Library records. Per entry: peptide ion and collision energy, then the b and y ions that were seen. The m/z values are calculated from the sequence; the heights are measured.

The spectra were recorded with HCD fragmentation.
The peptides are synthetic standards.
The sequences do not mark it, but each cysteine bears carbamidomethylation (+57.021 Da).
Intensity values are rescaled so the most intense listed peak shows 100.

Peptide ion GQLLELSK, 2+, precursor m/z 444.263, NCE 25
147.113	4	y_1
186.087	69	b_2
234.145	11	y_2
295.181	1	y_5^2
299.171	13	b_3
347.229	11	y_3
351.723	2	y_6^2
415.753	1	y_7^2
476.271	22	y_4
589.356	52	y_5
702.440	100	y_6

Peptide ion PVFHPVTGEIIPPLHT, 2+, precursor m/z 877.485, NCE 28
197.128	6	b_2
257.124	19	y_2
344.197	6	b_3
467.261	7	y_4
481.256	32	b_4
539.301	3	y_10^2
564.314	100	y_5
578.309	3	b_5
637.361	1	y_12^2
644.358	1	b_12^2
677.398	8	y_6
705.891	10	y_13^2
778.425	3	b_7
779.425	7	y_14^2
817.956	12	b_15^2
964.489	7	b_9
976.546	3	y_9
1077.594	18	y_10
1176.662	1	y_11
1190.657	51	b_11
1273.715	29	y_12
1287.710	3	b_12
1410.774	1	y_13
1497.846	10	b_14

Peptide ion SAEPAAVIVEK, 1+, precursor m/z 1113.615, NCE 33
147.113	6	y_1
159.076	6	b_2
276.155	13	y_2
288.119	12	b_3
375.224	22	y_3
385.172	6	b_4
456.209	17	b_5
488.308	50	y_4
527.246	78	b_6
587.376	21	y_5
626.314	100	b_7
658.413	15	y_6
739.398	53	b_8
826.503	42	y_8
838.467	16	b_9
955.546	4	y_9
967.509	7	b_10

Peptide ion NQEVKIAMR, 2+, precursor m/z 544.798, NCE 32
175.119	27	y_1
243.109	71	b_2
306.159	9	y_2
309.691	4	y_5^2
359.226	4	y_6^2
372.151	50	b_3
377.197	49	y_3
423.747	9	y_7^2
471.220	12	b_4
487.776	23	y_8^2
490.281	63	y_4
599.315	2	b_5
618.376	80	y_5
712.399	6	b_6
717.444	72	y_6
783.436	3	b_7
846.487	100	y_7
974.545	3	y_8

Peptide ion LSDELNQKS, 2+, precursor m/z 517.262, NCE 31
106.050	65	y_1
201.123	62	b_2
234.145	25	y_2
316.150	9	b_3
362.203	18	y_3
417.204	9	y_7^2
445.193	26	b_4
476.246	33	y_4
589.330	34	y_5
718.373	31	y_6
800.378	8	b_7
833.400	90	y_7
920.432	100	y_8

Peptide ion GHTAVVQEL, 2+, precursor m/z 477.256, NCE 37
132.102	49	y_1
195.088	37	b_2
261.145	2	y_2
283.158	2	b_6^2
296.135	33	b_3
367.172	56	b_4
466.241	100	b_5
565.309	34	b_6
693.368	6	b_7
822.410	2	b_8